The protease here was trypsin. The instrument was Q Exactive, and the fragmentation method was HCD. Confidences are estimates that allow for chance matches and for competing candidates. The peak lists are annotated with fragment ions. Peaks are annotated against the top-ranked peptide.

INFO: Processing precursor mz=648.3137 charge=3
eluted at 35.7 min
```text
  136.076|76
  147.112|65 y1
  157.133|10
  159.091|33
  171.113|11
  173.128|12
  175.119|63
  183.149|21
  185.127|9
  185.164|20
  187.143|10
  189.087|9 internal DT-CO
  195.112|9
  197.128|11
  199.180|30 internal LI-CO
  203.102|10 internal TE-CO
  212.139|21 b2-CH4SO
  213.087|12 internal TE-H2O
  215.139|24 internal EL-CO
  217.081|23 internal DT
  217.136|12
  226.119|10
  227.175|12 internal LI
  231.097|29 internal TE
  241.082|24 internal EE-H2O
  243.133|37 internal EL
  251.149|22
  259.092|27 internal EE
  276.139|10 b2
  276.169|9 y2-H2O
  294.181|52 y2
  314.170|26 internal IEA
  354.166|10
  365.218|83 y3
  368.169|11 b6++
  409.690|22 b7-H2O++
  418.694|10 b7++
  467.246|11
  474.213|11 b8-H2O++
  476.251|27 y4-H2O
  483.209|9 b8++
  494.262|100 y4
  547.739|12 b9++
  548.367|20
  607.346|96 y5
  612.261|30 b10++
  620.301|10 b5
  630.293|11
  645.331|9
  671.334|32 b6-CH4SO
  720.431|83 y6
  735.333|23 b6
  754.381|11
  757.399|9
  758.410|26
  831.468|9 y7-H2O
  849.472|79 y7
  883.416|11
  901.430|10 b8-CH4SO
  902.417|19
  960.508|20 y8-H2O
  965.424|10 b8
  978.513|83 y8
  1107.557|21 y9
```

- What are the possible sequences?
  KM[Oxidation]KDTDTEEELIEAFK - 0.99

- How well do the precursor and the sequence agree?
  With a calculated m/z of 648.3153, the error comes to -2.5 ppm.

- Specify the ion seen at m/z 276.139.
  The peak at m/z 276.139 comes from b2, that is, the first 2 residues (KM), charge 1+.

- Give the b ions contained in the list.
  b2, b5, b6, b7, b8, b9 and b10.

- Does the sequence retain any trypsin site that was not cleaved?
  2 (after K1 and K3).